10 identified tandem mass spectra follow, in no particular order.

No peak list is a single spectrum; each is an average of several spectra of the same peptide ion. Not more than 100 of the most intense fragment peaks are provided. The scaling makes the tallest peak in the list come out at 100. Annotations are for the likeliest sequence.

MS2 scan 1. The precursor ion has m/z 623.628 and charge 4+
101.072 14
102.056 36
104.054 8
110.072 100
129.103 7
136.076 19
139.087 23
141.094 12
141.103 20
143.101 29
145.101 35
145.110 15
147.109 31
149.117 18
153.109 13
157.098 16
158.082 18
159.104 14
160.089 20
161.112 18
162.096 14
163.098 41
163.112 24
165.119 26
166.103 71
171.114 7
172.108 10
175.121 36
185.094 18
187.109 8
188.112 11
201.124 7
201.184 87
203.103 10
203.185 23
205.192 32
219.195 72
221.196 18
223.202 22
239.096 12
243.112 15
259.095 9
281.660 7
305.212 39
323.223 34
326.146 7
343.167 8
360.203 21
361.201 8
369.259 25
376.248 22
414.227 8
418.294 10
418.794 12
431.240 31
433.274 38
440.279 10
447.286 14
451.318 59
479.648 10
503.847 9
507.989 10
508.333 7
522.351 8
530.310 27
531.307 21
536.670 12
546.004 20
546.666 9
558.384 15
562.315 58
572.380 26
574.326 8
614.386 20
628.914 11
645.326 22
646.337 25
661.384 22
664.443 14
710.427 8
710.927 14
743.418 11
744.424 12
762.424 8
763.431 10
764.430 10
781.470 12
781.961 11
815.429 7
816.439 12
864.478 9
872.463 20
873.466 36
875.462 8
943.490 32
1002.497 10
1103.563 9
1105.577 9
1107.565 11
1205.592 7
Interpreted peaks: 451.318 -> y1, 614.386 -> y2, 743.418 -> y3, 369.259 -> b1^2, 418.794 -> b2^2, 503.847 -> b4^2, 572.380 -> b5^2, 628.914 -> b6^2, 664.443 -> b7^2, 507.989 -> b9^3, 546.004 -> b10^3, 102.056 -> Imm-E, 110.072 -> Imm-H, 136.076 -> Imm-Y, 305.212 -> cleaved tag
Plausible peptides: {"[+304.2054]-K[+304.2054]VIGHLAHGNLEYK[+304.2054]": "99%"}
Chemical formula: C93[13C]21H187N30[15N]3O28 | Order not fixed by the main ion series: I3-G4, H8-G9

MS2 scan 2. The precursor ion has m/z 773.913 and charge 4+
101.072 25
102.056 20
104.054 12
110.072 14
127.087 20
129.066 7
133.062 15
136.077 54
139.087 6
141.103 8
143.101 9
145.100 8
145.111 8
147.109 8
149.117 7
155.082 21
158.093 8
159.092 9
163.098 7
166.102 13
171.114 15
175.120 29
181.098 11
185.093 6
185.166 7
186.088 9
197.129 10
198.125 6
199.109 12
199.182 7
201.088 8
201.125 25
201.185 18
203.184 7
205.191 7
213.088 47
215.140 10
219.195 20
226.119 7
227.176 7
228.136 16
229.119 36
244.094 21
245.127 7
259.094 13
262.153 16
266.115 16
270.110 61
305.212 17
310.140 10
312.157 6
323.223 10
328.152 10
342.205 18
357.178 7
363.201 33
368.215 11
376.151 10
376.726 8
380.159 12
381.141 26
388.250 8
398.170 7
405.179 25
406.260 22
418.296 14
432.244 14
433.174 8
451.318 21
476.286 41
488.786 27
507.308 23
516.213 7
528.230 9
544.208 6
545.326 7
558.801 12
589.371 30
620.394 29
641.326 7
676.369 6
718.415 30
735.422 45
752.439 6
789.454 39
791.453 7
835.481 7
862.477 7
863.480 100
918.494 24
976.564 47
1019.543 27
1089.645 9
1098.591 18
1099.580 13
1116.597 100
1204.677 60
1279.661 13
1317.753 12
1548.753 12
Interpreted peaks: 175.120 -> y1, 262.153 -> y2, 363.201 -> y3, 476.286 -> y4, 589.371 -> y5, 718.415 -> y6, 789.454 -> y7, 918.494 -> y8, 1019.543 -> y9, 1116.597 -> y10, 558.801 -> y10^2, 1279.661 -> y11, 1548.753 -> y14, 406.260 -> b1, 507.308 -> b2, 620.394 -> b3, 735.422 -> b4, 863.480 -> b5, 976.564 -> b6, 1089.645 -> b7, 1204.677 -> b8, 1317.753 -> b9, 158.093 -> y1-17, 245.127 -> y2-17, 1098.591 -> y10-18, 1099.580 -> y10-17, 835.481 -> a5, 127.087 -> GP-28 internal, 155.082 -> GP internal, 171.114 -> PT-28 internal, 181.098 -> PT-18 internal, 185.093 -> PD-28 internal, 186.088 -> QG internal, 197.129 -> TL-18 internal, 199.109 -> PT internal, 199.182 -> LL-28 internal, 201.088 -> EA internal, 201.125 -> LD-28 internal, 213.088 -> PD internal, 215.140 -> TL internal, 227.176 -> LL internal, 228.136 -> VQ internal, 229.119 -> LD internal, 244.094 -> DQ internal, 270.110 -> GPD internal, 310.140 -> PTE-18 internal, 328.152 -> PTE internal, 342.205 -> LLD internal, 357.178 -> LDQ internal, 376.151 -> PDY internal, 398.170 -> QGPD internal, 433.174 -> GPDY internal, 528.230 -> PTEAE internal, 641.326 -> PTEAEI internal, 101.072 -> Imm-Q, 102.056 -> Imm-E, 136.077 -> Imm-Y, 305.212 -> cleaved tag
Plausible peptides: {"[+304.2054]-TTLDQLLDIVQGPDYPTEAEIITSR": "99%"}
Chemical formula: C129[13C]7H222N33[15N]O47 | Order not fixed by the main ion series: V10-Q11, G12-D14

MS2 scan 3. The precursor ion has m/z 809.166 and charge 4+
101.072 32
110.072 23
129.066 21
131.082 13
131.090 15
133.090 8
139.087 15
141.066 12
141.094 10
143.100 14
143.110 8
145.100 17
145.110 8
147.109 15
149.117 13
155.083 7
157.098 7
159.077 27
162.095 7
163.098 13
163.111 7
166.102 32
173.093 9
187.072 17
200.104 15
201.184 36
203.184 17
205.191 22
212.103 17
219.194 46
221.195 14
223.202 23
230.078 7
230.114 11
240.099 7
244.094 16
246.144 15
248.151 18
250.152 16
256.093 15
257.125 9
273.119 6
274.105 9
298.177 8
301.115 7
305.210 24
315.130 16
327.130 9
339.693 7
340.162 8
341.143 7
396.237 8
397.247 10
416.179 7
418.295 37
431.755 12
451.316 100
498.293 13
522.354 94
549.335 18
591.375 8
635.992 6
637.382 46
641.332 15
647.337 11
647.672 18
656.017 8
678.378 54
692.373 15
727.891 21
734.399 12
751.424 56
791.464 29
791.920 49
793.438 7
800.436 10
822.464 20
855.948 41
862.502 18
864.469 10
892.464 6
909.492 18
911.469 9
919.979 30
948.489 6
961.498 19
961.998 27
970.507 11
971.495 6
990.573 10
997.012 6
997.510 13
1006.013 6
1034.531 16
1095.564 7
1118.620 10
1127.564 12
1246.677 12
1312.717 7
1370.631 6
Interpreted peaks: 451.316 -> y1, 522.354 -> y2, 637.382 -> y3, 751.424 -> y4, 822.464 -> y5, 909.492 -> y6, 1095.564 -> y8, 418.295 -> b1, 549.335 -> b2, 678.378 -> b3, 791.464 -> b4, 862.502 -> b5, 1118.620 -> b7, 1246.677 -> b8, 692.373 -> b9^2, 727.891 -> b10^2, 791.920 -> b11^2, 855.948 -> b12^2, 919.979 -> b13^2, 970.507 -> b14^2, 1006.013 -> b15^2, 1034.531 -> b16^2, 1127.564 -> b18^2, 734.399 -> y4-17, 892.464 -> y6-17, 911.469 -> b13-17^2, 961.498 -> b14-18^2, 961.998 -> b14-17^2, 997.012 -> b15-18^2, 997.510 -> b15-17^2, 129.066 -> AG internal, 131.082 -> AS-28 internal, 141.066 -> AS-18 internal, 145.100 -> TA-28 internal, 155.083 -> TA-18 internal, 159.077 -> AS internal, 173.093 -> TA internal, 187.072 -> AD internal, 200.104 -> AQ internal, 212.103 -> QT-18 internal, 230.078 -> NN[+0.9840] internal, 230.114 -> QT internal, 244.094 -> GAD internal, 256.093 -> DAS-18 internal, 257.125 -> QQ internal, 273.119 -> SAN internal, 274.105 -> DAS internal, 301.115 -> ANN[+0.9840] internal, 315.130 -> AGAD internal, 101.072 -> Imm-Q, 110.072 -> Imm-H, 305.210 -> cleaved tag
Plausible peptides: {"[+304.2054]-LMEIAQQQHAQQQTAGADASANN[+0.9840]AK[+304.2054]": "98%"}
Chemical formula: C120[13C]14H221N41[15N]2O47S | Order not fixed by the main ion series: none

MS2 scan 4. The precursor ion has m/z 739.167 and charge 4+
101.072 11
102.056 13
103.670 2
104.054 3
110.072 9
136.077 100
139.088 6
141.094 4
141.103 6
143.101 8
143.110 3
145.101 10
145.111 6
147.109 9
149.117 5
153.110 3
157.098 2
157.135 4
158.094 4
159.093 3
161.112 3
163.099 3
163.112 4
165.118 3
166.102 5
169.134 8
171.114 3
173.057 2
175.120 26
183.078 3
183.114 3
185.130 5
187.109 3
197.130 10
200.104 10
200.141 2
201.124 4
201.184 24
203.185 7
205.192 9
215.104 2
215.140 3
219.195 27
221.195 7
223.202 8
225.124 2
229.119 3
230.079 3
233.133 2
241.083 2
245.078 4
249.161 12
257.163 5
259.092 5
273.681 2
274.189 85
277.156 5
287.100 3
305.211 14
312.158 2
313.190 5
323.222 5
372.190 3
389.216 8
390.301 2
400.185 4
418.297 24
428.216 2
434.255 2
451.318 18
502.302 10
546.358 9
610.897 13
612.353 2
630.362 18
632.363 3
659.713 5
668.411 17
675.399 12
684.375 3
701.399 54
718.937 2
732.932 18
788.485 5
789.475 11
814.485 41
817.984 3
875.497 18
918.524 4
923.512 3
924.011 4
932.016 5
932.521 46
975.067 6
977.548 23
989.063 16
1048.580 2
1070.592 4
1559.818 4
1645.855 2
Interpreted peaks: 175.120 -> y1, 274.189 -> y2, 389.216 -> y3, 502.302 -> y4, 630.362 -> y5, 701.399 -> y6, 814.485 -> y7, 977.548 -> y8, 418.297 -> b1, 546.358 -> b2, 675.399 -> b3, 788.485 -> b4, 610.897 -> b5^2, 668.411 -> b6^2, 732.932 -> b7^2, 789.475 -> b8^2, 817.984 -> b9^2, 875.497 -> b10^2, 932.521 -> b11^2, 989.063 -> b12^2, 1070.592 -> b13^2, 158.094 -> y1-17, 257.163 -> y2-17, 372.190 -> y3-17, 612.353 -> y5-18, 684.375 -> y6-17, 923.512 -> b11-18^2, 924.011 -> b11-17^2, 390.301 -> a1, 157.135 -> IA-28 internal, 171.114 -> LG internal, 173.057 -> GD internal, 185.130 -> IA internal, 187.109 -> DV-28 internal, 200.104 -> AQ internal, 201.124 -> LD-28 internal, 215.104 -> DV internal, 229.119 -> LD internal, 230.079 -> DN internal, 245.078 -> DE internal, 249.161 -> LY-28 internal, 277.156 -> LY internal, 287.100 -> GDN internal, 313.190 -> IAQ internal, 400.185 -> LGDN internal, 428.216 -> AQLD internal, 101.072 -> Imm-Q, 102.056 -> Imm-E, 136.077 -> Imm-Y, 305.211 -> cleaved tag
Plausible peptides: {"[+304.2054]-LQELK[+304.2054]DELGDNLYIAQLDVR": "99%"}
Chemical formula: C117[13C]14H217N33[15N]2O41 | Order not fixed by the main ion series: none

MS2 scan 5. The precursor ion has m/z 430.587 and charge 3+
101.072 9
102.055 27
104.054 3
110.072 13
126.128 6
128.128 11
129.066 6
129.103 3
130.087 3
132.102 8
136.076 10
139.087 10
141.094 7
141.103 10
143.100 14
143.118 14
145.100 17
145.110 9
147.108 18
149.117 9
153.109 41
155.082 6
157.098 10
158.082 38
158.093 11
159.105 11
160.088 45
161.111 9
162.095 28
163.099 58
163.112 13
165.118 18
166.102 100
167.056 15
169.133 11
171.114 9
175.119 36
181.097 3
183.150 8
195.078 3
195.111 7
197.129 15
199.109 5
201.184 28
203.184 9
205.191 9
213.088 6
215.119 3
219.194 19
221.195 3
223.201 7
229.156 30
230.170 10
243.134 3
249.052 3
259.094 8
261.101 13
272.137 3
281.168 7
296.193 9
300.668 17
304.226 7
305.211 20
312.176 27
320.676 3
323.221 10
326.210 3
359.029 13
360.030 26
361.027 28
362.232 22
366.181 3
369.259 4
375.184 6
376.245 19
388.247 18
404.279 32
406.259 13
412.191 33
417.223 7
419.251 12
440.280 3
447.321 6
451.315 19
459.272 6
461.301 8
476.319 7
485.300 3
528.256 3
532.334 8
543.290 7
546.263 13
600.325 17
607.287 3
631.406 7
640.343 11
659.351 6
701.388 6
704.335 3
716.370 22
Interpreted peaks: 175.119 -> y1, 417.223 -> y3, 546.263 -> y4, 659.351 -> y5, 716.370 -> y6, 404.279 -> b1, 631.406 -> b4, 158.093 -> y1-17, 272.137 -> y2-17, 528.256 -> y4-18, 447.321 -> a2, 101.072 -> Imm-Q, 102.055 -> Imm-E, 305.211 -> cleaved tag
Plausible peptides: {"[+304.2054]-VAVGLEQNR": "90%"}
Chemical formula: C48[13C]7H96N17[15N]O17 | Order not fixed by the main ion series: A2-V3, Q7-N8

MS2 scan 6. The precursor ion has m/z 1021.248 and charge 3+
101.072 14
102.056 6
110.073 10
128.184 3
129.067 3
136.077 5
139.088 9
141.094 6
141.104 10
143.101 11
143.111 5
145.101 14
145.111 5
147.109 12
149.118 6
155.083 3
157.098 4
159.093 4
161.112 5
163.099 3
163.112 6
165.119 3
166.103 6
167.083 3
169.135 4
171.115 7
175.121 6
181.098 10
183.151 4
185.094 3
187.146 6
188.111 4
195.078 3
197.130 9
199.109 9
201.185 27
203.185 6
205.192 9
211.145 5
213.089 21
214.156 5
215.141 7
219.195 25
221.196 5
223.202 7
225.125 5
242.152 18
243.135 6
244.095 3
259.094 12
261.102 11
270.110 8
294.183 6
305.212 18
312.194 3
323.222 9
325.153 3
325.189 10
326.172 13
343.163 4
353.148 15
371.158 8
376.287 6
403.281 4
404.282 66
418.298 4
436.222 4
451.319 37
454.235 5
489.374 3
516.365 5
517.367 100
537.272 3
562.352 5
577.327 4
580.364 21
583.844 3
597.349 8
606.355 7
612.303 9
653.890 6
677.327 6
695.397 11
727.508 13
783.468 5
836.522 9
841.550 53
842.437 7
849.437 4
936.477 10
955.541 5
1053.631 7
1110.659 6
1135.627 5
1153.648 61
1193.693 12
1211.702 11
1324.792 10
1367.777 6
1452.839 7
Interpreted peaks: 451.319 -> y1, 580.364 -> y2, 695.397 -> y3, 955.541 -> y5, 1153.648 -> y7, 577.327 -> y7^2, 1367.777 -> y9, 404.282 -> b1, 517.367 -> b2, 727.508 -> b4, 841.550 -> b5, 1053.631 -> b7, 1110.659 -> b8, 1211.702 -> b9, 1324.792 -> b10, 1452.839 -> b11, 562.352 -> y2-18, 1135.627 -> y7-18, 1193.693 -> b9-18, 376.287 -> a1, 489.374 -> a2, 171.115 -> PT-28 internal, 181.098 -> PT-18 internal, 183.151 -> IP-28 internal, 185.094 -> PD-28 internal, 187.146 -> TL-28 internal, 197.130 -> TL-18 internal, 199.109 -> PT internal, 211.145 -> IP internal, 213.089 -> PD internal, 214.156 -> LQ-28 internal, 215.141 -> TL internal, 225.125 -> LE-18 internal, 242.152 -> LQ internal, 243.135 -> LE internal, 270.110 -> PDG internal, 294.183 -> TLP-18 internal, 312.194 -> TLP internal, 325.189 -> PLN internal, 371.158 -> PDGT internal, 537.272 -> PLNPD internal, 612.303 -> PDGTLQ internal, 101.072 -> Imm-Q, 102.056 -> Imm-E, 305.212 -> cleaved tag
Plausible peptides: {"[+304.2054]-VIPLNPDGTLQLETLPTLFDEK[+304.2054]": "99%"}
Chemical formula: C126[13C]14H229N31[15N]2O42 | Order not fixed by the main ion series: P3-L4, P6-D7, L12-E13, T14-L15, P16-T17, L18-F19

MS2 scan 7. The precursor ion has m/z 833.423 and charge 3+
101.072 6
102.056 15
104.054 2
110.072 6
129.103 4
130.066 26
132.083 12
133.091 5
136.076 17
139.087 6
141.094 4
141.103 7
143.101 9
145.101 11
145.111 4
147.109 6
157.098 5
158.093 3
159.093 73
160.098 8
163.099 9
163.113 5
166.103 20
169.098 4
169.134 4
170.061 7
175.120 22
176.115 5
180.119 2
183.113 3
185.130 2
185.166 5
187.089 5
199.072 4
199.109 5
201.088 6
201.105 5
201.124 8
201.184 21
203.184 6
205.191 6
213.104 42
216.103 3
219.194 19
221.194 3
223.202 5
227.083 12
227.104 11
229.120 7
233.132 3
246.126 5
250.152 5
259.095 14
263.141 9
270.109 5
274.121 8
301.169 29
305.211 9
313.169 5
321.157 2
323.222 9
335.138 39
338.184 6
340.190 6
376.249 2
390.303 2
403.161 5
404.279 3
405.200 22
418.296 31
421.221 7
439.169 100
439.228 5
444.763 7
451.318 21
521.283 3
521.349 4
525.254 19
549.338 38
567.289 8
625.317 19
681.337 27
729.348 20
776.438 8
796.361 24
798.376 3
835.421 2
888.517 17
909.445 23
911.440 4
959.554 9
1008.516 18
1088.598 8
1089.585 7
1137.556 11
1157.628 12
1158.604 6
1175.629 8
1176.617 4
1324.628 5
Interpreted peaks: 175.120 -> y1, 338.184 -> y2, 439.228 -> y3, 567.289 -> y5, 681.337 -> y6, 796.361 -> y7, 909.445 -> y8, 1008.516 -> y9, 1137.556 -> y10, 418.296 -> b1, 549.338 -> b2, 888.517 -> b5, 959.554 -> b6, 1088.598 -> b7, 1175.629 -> b8, 158.093 -> y1-17, 321.157 -> y2-17, 421.221 -> y3-18, 1157.628 -> b8-18, 390.303 -> a1, 521.349 -> a2, 340.190 -> PEL internal, 403.161 -> ESW internal, 102.056 -> Imm-E, 104.054 -> Imm-M, 136.076 -> Imm-Y, 159.093 -> Imm-W, 305.211 -> cleaved tag, 160.098 -> Imm-W M+1, 1089.585 -> b7 M+1, 1176.617 -> b8 M+1
Plausible peptides: {"[+304.2054]-LMPELAESWEVLDNGATYR": "99%"}
Chemical formula: C104[13C]7H172N27[15N]O35S | Order not fixed by the main ion series: P3-L5, G15-A16

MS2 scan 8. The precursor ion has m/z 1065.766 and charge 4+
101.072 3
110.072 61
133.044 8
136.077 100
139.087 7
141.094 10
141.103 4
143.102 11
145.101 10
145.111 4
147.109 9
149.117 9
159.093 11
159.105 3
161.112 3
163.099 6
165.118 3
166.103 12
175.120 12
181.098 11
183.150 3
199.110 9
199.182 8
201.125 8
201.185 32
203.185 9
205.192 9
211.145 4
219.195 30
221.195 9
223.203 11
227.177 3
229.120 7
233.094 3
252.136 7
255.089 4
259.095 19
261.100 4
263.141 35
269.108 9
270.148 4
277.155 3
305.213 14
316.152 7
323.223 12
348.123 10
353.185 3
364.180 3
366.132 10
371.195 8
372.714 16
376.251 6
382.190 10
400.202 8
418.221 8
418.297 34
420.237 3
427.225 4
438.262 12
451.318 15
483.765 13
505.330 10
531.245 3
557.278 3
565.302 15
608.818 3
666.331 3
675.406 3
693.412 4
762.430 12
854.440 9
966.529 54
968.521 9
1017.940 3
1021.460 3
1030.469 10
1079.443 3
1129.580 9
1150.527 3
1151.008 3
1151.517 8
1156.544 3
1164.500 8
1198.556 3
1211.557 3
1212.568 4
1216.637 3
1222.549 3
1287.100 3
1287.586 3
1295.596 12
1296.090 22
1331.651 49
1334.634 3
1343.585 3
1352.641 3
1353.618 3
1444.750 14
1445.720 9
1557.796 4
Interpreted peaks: 263.141 -> y2, 400.202 -> y3, 531.245 -> y4, 1079.443 -> y9, 1295.596 -> y19^2, 418.297 -> b1, 505.330 -> b2, 693.412 -> b4, 966.529 -> b6, 1129.580 -> b7, 1216.637 -> b8, 1331.651 -> b9, 1444.750 -> b10, 1557.796 -> b11, 382.190 -> y3-18, 1287.100 -> y19-17^2, 1343.585 -> y20-17^2, 675.406 -> b4-18, 181.098 -> PT-18 internal, 183.150 -> LP-28 internal, 199.110 -> PT internal, 199.182 -> II-28 internal, 201.125 -> DI-28 internal, 211.145 -> LP internal, 227.177 -> II internal, 229.120 -> DI internal, 252.136 -> PTA-18 internal, 269.108 -> MH internal, 270.148 -> PTA internal, 277.155 -> LY internal, 316.152 -> SDI internal, 348.123 -> YSD-18 internal, 366.132 -> YSD internal, 371.195 -> PTAT internal, 557.278 -> PTATW internal, 110.072 -> Imm-H, 133.044 -> Imm-C(cam), 136.077 -> Imm-Y, 159.093 -> Imm-W, 305.213 -> cleaved tag, 1287.586 -> y19-17^2 M+1, 1296.090 -> y19^2 M+1
Plausible peptides: {"[+304.2054]-LSSTC[+57.0215]LYSDIILPTATWYEK[+304.2054]DDMNTSDMHPF": "90%"}
Chemical formula: C175[13C]14H287N43[15N]2O60S3 | Order not fixed by the main ion series: S3-T4, C5-L6, P13-D22, M23-D27, P30-F31

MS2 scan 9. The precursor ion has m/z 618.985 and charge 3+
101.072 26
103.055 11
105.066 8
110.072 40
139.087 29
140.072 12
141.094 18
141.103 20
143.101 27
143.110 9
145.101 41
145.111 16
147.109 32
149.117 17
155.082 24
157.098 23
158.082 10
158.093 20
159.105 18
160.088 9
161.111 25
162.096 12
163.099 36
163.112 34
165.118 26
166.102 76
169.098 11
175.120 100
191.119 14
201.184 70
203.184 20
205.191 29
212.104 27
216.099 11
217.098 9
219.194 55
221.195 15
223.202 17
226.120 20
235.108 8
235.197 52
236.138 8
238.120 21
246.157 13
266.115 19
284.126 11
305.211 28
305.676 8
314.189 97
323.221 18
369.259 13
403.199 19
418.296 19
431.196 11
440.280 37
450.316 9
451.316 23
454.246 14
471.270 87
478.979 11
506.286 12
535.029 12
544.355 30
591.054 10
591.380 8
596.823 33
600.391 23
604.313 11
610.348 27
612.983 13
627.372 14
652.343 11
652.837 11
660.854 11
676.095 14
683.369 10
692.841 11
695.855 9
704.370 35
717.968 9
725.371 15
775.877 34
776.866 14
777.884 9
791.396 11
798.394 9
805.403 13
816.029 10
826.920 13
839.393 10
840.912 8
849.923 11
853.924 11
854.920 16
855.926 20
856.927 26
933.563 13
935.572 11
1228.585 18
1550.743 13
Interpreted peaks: 175.120 -> y1, 246.157 -> y2, 471.270 -> y4, 236.138 -> y4^2, 627.372 -> y5, 314.189 -> y5^2, 1228.585 -> b8, 692.841 -> b9^2, 805.403 -> b11^2, 158.093 -> y1-17, 454.246 -> y4-17, 610.348 -> y5-17, 305.676 -> y5-17^2, 725.371 -> y6-17, 612.983 -> parent-18^3, 101.072 -> Imm-Q, 305.211 -> cleaved tag
Plausible peptides: {"[+304.2054]-Q[-17.0265]TAFSQYDRPQAR": "90%"}
Chemical formula: C74[13C]7H123N24[15N]O25 | Order not fixed by the main ion series: Q1-D8, P10-Q11

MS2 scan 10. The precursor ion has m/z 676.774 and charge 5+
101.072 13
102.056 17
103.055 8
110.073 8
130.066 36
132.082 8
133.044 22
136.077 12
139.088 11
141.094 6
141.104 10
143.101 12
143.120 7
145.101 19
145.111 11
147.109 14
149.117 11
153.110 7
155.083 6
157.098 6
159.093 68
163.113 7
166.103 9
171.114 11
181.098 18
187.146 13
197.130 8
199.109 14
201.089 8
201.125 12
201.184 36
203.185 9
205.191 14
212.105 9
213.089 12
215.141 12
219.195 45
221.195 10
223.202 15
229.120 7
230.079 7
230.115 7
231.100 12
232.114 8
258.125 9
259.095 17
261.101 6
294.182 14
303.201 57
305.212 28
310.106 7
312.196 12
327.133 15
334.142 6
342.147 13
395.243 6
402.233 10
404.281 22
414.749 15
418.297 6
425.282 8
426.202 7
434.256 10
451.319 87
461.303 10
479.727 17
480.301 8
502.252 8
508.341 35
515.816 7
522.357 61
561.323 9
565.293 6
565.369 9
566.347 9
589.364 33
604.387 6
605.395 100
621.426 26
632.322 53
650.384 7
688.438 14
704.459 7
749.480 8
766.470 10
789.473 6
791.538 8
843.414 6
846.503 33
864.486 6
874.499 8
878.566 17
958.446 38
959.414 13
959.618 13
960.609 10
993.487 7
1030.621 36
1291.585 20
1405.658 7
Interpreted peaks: 451.319 -> y1, 508.341 -> y2, 605.395 -> y3, 303.201 -> y3^2, 704.459 -> y4, 864.486 -> y5, 404.281 -> b1, 461.303 -> b2, 589.364 -> b3, 688.438 -> b4, 789.473 -> b5, 846.503 -> b6, 1030.621 -> b8, 230.079 -> GGD internal, 101.072 -> Imm-Q, 102.056 -> Imm-E, 133.044 -> Imm-C(cam), 159.093 -> Imm-W, 305.212 -> cleaved tag
Plausible peptides: {"[+304.2054]-VGQVTGLAWTEVGGDLLTIETAC[+57.0215]VPGK[+304.2054]": "99%"}
Chemical formula: C136[13C]14H247N37[15N]2O46S | Order not fixed by the main ion series: L7-A8, W9-A22

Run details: Taxon: Escherichia coli. These are HCD spectra.